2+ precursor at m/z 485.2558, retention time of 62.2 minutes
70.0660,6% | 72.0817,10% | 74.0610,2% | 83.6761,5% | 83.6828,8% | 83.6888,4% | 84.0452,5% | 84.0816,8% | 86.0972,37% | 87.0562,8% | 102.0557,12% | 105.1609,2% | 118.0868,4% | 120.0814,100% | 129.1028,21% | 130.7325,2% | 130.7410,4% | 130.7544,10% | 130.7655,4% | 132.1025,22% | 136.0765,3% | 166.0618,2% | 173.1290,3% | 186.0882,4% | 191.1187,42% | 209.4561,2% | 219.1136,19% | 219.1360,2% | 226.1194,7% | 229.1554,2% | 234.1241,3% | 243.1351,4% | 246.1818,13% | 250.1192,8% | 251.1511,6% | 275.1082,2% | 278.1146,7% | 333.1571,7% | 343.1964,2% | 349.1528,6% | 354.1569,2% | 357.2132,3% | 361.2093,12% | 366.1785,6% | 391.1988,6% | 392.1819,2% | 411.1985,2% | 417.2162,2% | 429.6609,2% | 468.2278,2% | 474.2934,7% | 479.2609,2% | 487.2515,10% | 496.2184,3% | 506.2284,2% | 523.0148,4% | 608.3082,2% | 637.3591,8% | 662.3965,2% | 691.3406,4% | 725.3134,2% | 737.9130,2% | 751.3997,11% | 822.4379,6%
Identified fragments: 120.0814 [imm(F)], 191.1187 [a2], 86.0972 [imm(L/I)], 219.1136 [b2], 246.1818 [y2], 361.2093 [y3], 751.3997 [y6], 72.0817 [imm(V)], 637.3591 [y5], 84.0816 [imm(K-NH3)], 250.1192 [NY-CO internal], 87.0562 [imm(N)], 474.2934 [y4], 333.1571 [b3], 278.1146 [NY internal], 391.1988 [NYI internal], 822.4379 [y7], 349.1528 [ANY internal], 186.0882 [AN internal], 118.0868 [y1], 357.2132 [IDK internal], 136.0765 [imm(Y)], 496.2184 [b4], 468.2278 [a4], 506.2284 [NYID internal], 343.1964 [y3-H2O], 392.1819 [YID internal], 229.1554 [y2-NH3]
Top candidate: FANYIDKV - 99%
Chemical formula: C46H68N10O13 | Theoretical neutral mass: 968.4967 Da | Matched intensity: 65% | Cleavages seen: 7 of 7 | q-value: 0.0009 | Protein match: Vimentin (VIM, P08670) | Location: 114-121 | Residues whose order the peaks leave open: none

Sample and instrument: This one is from Homo sapiens. The sample: material: leukemic blasts; clinical group: acute myeloid leukemia; extract: MHC class I peptides. The workflow contained no protease digestion step. Mass spectrometer used: Q Exactive HF.